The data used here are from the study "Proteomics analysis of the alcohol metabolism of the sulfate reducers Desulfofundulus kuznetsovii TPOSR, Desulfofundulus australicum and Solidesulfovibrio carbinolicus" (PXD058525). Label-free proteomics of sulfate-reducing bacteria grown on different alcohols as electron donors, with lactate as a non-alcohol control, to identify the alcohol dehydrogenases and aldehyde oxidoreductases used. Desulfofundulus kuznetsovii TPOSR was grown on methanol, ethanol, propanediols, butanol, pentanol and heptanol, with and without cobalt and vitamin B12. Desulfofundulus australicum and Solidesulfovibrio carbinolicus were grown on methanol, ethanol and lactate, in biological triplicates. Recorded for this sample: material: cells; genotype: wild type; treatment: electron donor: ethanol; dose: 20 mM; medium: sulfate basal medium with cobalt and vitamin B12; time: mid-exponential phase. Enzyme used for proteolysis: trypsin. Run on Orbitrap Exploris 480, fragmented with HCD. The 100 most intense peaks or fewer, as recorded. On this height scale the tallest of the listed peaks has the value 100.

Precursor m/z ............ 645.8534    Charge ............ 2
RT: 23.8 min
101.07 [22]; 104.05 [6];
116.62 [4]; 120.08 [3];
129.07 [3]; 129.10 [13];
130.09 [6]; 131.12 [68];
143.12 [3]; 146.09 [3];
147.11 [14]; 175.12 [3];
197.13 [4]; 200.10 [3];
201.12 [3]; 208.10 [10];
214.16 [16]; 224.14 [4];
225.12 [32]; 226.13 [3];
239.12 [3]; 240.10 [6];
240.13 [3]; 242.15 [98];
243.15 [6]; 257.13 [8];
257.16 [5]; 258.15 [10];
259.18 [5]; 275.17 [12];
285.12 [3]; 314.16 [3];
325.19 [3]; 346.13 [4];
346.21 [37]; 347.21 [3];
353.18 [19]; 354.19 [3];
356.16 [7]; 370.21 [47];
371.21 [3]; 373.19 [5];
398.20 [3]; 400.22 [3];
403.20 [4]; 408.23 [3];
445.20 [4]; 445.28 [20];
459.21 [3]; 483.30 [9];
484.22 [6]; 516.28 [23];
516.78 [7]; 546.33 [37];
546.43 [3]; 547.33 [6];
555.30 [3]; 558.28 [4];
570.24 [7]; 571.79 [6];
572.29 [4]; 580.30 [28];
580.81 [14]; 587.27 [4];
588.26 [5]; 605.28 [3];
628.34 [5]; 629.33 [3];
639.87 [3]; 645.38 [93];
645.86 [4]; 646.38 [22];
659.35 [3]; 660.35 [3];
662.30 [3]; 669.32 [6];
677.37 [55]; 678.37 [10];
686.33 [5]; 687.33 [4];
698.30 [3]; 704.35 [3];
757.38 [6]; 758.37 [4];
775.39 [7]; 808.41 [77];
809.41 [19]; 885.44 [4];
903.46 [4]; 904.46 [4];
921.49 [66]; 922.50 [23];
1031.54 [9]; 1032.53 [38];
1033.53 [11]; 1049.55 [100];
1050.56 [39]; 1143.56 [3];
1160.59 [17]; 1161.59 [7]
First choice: LQQLMMTVAQK
Match probability: 99%
PTMs: none
Elemental formula: C55H99N15O16S2
Intensity explained: 73%
Cleavages seen: 9 of 10
Precursor neutral mass: 1289.692 Da
Residues whose order the peaks leave open: L1-Q2
Assignments: 147.11: y1 +K; 275.17: y2 +Q; 346.21: y3 +A; 445.28: y4 +V; 546.33: y5 +T; 677.37: y6 +M; 808.41: y7 +M; 921.49: y8 +L; 1049.55: y9 +Q; 242.15: b2 +LQ; 370.21: b3 +Q; 483.30: b4 +L; 129.10: y1-H2O; 130.09: y1-NH3; 257.16: y2-H2O; 258.15: y2-NH3; 659.35: y6-H2O; 660.35: y6-NH3; 1031.54: y9-H2O; 1032.53: y9-NH3; 516.28: y9-H2O^2; 1160.59: y10-NH3; 580.30: y10-H2O^2; 224.14: b2-H2O; 225.12: b2-NH3; 353.18: b3-NH3; 214.16: a2; 645.86: p^2; 200.10: int. AQ; 201.12: int. TV; 257.13: int. QQ; 373.19: int. QLM; 400.22: int. TVAQ; 403.20: int. MTVA; 101.07: imm. Q; 104.05: imm. M; 226.13: b2-NH3 iso1; 243.15: b2 iso1; 347.21: y3 iso1; 354.19: b3-NH3 iso1; 516.78: y9-H2O^2 iso1; 547.33: y5 iso1; 580.81: y10-H2O^2 iso1; 678.37: y6 iso1; 809.41: y7 iso1; 922.50: y8 iso1; 1033.53: y9-NH3 iso1; 1050.56: y9 iso1; 1161.59: y10-NH3 iso1